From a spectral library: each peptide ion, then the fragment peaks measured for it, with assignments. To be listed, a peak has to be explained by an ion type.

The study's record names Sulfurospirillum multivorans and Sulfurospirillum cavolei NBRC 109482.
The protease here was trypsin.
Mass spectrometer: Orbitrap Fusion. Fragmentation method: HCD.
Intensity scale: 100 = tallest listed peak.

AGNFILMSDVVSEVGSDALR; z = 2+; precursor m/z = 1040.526
-----
120.08	15 <Imm-F>,
129.07	4 <b2>,
172.07	9 <GN internal>,
175.12	21 <y1>,
185.13	4 <AL internal>,
187.11	4 <VS internal>,
227.18	5 <IL internal>,
233.16	6 <FI-CO internal>,
234.12	7 <NF-CO internal>,
243.11	56 <b3>,
261.16	5 <FI internal>,
262.12	7 <NF internal>,
288.20	5 <y2>,
319.14	11 <GNF internal>,
359.24	35 <y3>,
362.18	60 <a4>,
373.15	4 <b4-NH3>,
374.24	5 <FIL internal>,
375.20	8 <NFI internal>,
390.18	69 <b4>,
432.22	6 <GNFI internal>,
474.27	5 <y4>,
475.27	34 <a5>,
486.24	36 <b5-NH3>,
503.26	39 <b5>,
561.30	7 <y5>,
588.35	11 <a6>,
598.34	4 <b6-H2O>,
599.32	22 <b6-NH3>,
616.35	19 <b6>,
618.32	47 <y6>,
717.39	30 <y7>,
730.36	9 <b7-NH3>,
747.39	8 <b7>,
828.43	4 <y8-H2O>,
834.42	5 <b8>,
846.43	17 <y8>,
933.46	76 <y9>,
949.44	6 <b9>,
1032.53	58 <y10>,
1048.52	4 <b10>,
1131.60	29 <y11>,
1132.60	36 <y11 13C>,
1246.63	26 <y12>,
1247.63	39 <y12 13C>,
1333.66	69 <y13>,
1334.66	100 <y13 13C>,
1464.70	39 <y14>,
1577.79	33 <y15>,
1690.87	6 <y16>
-----
Posterior probability: 99%

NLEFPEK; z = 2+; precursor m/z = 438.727
-----
120.08	5 <Imm-F>,
129.10	41 <y1-H2O>,
130.09	23 <y1-NH3>,
147.11	43 <y1>,
199.11	9 <PE-CO internal>,
200.14	81 <a2>,
211.11	10 <b2-NH3>,
215.14	5 <LE-CO internal>,
217.13	4 <FP-CO internal>,
227.10	24 <PE internal>,
228.13	13 <b2>,
243.13	5 <LE internal>,
245.13	4 <FP internal>,
249.12	4 <EF-CO internal>,
258.14	10 <y2-H2O>,
276.16	10 <y2>,
277.12	4 <EF internal>,
355.20	8 <y3-H2O>,
356.16	3 <EFP-H2O internal>,
357.18	5 <b3>,
373.21	100 <y3>,
374.17	6 <EFP internal>,
502.27	4 <y4-H2O>,
520.28	40 <y4>,
631.31	23 <y5-H2O>,
649.32	26 <y5>,
762.41	6 <y6>
-----
Posterior probability: 99%

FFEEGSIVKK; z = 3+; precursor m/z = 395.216
-----
120.08	41 <Imm-F>,
129.10	100 <y1-H2O>,
130.09	28 <y1-NH3>,
147.11	53 <y1>,
240.13	12 <GSI-H2O internal>,
256.09	4 <EGS-H2O internal>,
257.20	12 <y2-H2O>,
258.14	13 <GSI internal>,
258.18	5 <y2-NH3>,
267.15	62 <a2>,
274.10	4 <EGS internal>,
275.21	52 <y2>,
287.70	3 <y5++>,
295.14	11 <b2>,
298.10	4 <EEG-H2O internal>,
316.11	4 <EEG internal>,
316.21	7 <y6++>,
356.27	3 <y3-H2O>,
357.21	7 <GSIV internal>,
371.73	12 <y7-H2O++>,
374.28	40 <y3>,
387.19	5 <EGSI internal>,
406.16	4 <FEE internal>,
424.19	3 <b3>,
436.25	24 <y8-H2O++>,
487.36	14 <y4>,
518.79	4 <y9++>,
613.40	3 <y6-H2O>,
631.41	32 <y6>,
742.45	9 <y7-H2O>,
760.46	32 <y7>,
871.49	5 <y8-H2O>,
889.50	12 <y8>
-----
Posterior probability: 99%

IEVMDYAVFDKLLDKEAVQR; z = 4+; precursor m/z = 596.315
-----
136.08	24 <Imm-Y>,
143.12	4 <AV-CO internal>,
158.09	13 <y1-NH3>,
171.11	4 <AV internal>,
175.12	15 <y1>,
201.12	35 <EV-CO internal>,
203.12	50 <VM-CO internal>,
207.11	3 <YA-CO internal>,
211.11	5 <EV-H2O internal>,
215.14	100 <a2>,
219.08	5 <MD-CO internal>,
229.12	16 <EV internal>,
231.12	14 <VM internal>,
235.11	9 <YA internal>,
243.13	98 <b2>,
244.13	7 <DK internal>,
247.07	22 <MD internal>,
251.10	13 <DY-CO internal>,
279.10	12 <DY internal>,
303.18	9 <y2>,
334.18	4 <YAV internal>,
342.20	11 <b3>,
346.14	22 <VMD internal>,
350.13	23 <DYA internal>,
365.71	8 <y6++>,
391.20	6 <FDK internal>,
402.25	8 <y3>,
410.14	15 <MDY internal>,
449.20	10 <DYAV internal>,
473.28	26 <y4>,
479.77	4 <y8++>,
481.18	12 <MDYA internal>,
487.94	3 <y12+++>,
504.28	6 <FDKL internal>,
520.96	4 <y13+++>,
536.31	5 <y9++>,
588.27	4 <b5>,
599.00	10 <y15+++>,
600.36	29 <y10++>,
602.33	32 <y5>,
637.34	9 <y16+++>,
657.87	20 <y11++>,
681.02	19 <y17+++>,
714.04	9 <y18+++>,
722.40	4 <y12-H2O++>,
730.42	32 <y6>,
731.41	73 <y12++>,
780.94	67 <y13++>,
816.46	73 <y14++>,
845.45	31 <y7>,
897.99	47 <y15++>,
946.50	6 <y16-H2O++>,
955.51	92 <y16++>,
958.53	31 <y8>,
1012.52	4 <y17-NH3++>,
1021.03	50 <y17++>,
1071.62	20 <y9>,
1199.71	7 <y10>,
1314.74	6 <y11>,
1461.81	6 <y12>
-----
Posterior probability: 99%

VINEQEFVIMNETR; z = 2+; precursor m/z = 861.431
-----
120.08	4 <Imm-F>,
175.12	14 <y1>,
185.16	54 <a2>,
213.16	31 <b2>,
216.10	11 <NE-CO internal>,
226.08	9 <NE-H2O internal>,
228.13	10 <IN internal>,
240.10	5 <EQ-H2O internal>,
244.09	31 <NE internal>,
258.11	12 <EQ internal>,
276.17	20 <y2>,
327.20	29 <b3>,
354.14	4 <NEQ-H2O internal>,
357.18	9 <INE internal>,
369.14	4 <EQE-H2O internal>,
372.15	21 <NEQ internal>,
376.19	3 <EFV internal>,
387.15	3 <EQE internal>,
405.18	4 <QEF internal>,
405.21	8 <y3>,
428.25	5 <a4>,
439.22	3 <b4-NH3>,
456.25	16 <b4>,
485.24	4 <INEQ internal>,
501.19	14 <NEQE internal>,
502.23	3 <y4-NH3>,
504.25	3 <QEFV internal>,
519.25	32 <y4>,
567.28	4 <b5-NH3>,
584.30	7 <b5>,
624.81	6 <y10-H2O++>,
633.26	3 <y5-NH3>,
650.29	75 <y5>,
696.32	5 <b6-NH3>,
713.35	10 <b6>,
746.35	3 <y6-NH3>,
763.38	100 <y6>,
843.39	7 <b7-NH3>,
942.45	4 <b8-NH3>,
959.48	5 <b8>,
1009.51	93 <y8>,
1120.54	5 <y9-H2O>,
1138.56	73 <y9>,
1248.61	3 <y10-H2O>,
1249.59	10 <y10-NH3>,
1266.62	49 <y10>,
1377.65	4 <y11-H2O>,
1395.66	22 <y11>,
1492.68	6 <y12-NH3>,
1509.70	33 <y12>
-----
Posterior probability: 99%

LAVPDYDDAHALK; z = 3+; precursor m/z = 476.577
-----
129.10	22 <y1-H2O>,
130.09	11 <y1-NH3>,
136.08	17 <Imm-Y>,
143.12	9 <AV-CO internal>,
147.11	21 <y1>,
157.13	53 <a2>,
169.13	3 <VP-CO internal>,
171.11	3 <AV internal>,
185.09	27 <PD-CO internal>,
185.13	100 <b2>,
197.13	3 <VP internal>,
209.10	7 <AH internal>,
213.09	48 <PD internal>,
251.10	8 <DY-CO internal>,
260.20	10 <y2>,
270.17	4 <y5++>,
279.10	3 <DY internal>,
280.14	4 <AHA internal>,
284.20	7 <b3>,
312.16	2 <VPD internal>,
322.19	7 <HAL internal>,
324.13	2 <DAH internal>,
331.23	12 <y3>,
376.15	6 <PDY internal>,
382.18	14 <y10+++>,
393.23	2 <AHAL internal>,
394.13	2 <DYD internal>,
395.17	4 <DAHA internal>,
439.16	3 <DDAH internal>,
466.73	6 <y8++>,
468.29	10 <y4>,
491.18	9 <PDYD internal>,
524.24	6 <y9++>,
539.33	16 <y5>,
563.76	7 <y10-H2O++>,
572.77	66 <y10++>,
606.21	9 <PDYDD internal>,
622.30	3 <y11++>,
654.36	14 <y6>,
677.24	5 <PDYDDA internal>,
769.39	22 <y7>,
914.44	2 <y8-H2O>,
932.45	36 <y8>,
1029.47	3 <y9-H2O>,
1047.48	42 <y9>,
1144.53	8 <y10>
-----
Posterior probability: 99%